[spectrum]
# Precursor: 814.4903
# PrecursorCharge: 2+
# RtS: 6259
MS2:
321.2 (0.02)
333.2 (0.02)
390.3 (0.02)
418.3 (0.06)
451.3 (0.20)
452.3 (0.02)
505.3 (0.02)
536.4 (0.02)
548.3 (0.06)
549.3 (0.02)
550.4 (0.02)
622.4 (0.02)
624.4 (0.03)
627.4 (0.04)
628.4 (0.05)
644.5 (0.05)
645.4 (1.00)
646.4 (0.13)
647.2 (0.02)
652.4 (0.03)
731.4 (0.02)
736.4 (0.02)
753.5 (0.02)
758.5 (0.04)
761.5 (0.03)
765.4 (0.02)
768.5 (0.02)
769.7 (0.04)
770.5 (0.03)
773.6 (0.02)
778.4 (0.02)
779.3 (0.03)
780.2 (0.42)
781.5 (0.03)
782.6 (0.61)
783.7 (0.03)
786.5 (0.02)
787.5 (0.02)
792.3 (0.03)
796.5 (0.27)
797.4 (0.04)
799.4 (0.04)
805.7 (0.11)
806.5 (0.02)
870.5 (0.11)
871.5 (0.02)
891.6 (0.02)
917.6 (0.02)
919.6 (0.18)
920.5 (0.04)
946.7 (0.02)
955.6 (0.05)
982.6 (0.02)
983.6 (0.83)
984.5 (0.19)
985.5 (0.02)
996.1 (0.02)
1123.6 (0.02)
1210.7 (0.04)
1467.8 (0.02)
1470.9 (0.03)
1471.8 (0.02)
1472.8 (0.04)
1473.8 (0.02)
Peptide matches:
#1 [TMTpro]-LSFM[Oxidation]AIPPK[TMTpro] (firm)
Modifications: a TMTpro tag on the N-terminus, oxidation on M4 and a TMTpro tag on K9; Calculated monoisotopic mass: 1626.9664 Da; Error: -0.2 ppm; Matched intensity: 57%; Bonds covered: 8 of 8; Species: Bos taurus; Precursor neutral mass: 1626.966 Da
Assigned peaks: 390.3 a1+, 418.3 b1+, 451.3 y1+, 452.3 y1+ iso1, 505.3 b2+, 548.3 y2+, 549.3 y2+ iso1, 624.4 a3+, 627.4 y3-H2O+, 628.4 y3-NH3+, 645.4 y3+, 646.4 y3+ iso1, 652.4 b3+, 758.5 y4+, 781.5 b4-H2O+, 799.4 b4+, 805.7 p-H2O++, 870.5 b5+, 871.5 b5+ iso1, 955.6 a6+, 983.6 b6+, 984.5 b6+ iso1, 1210.7 y8+

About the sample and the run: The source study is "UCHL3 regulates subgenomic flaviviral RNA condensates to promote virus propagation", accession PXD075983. The sample comes from Homo sapiens. The sample: strain: HEK293; material: streptavidin pulldown of cell lysate; extract: biotinylated proteins (BASU proximity labelling, streptavidin enrichment); mixed conditions: ZIKV sfRNA-BoxB or control RNA motif, Zika virus or mock infection. Peptides were generated by digestion with trypsin. Instrument: Q Exactive HF (fragmentation by CID). Low-resolution MS/MS; allow 0.5 m/z on fragment masses.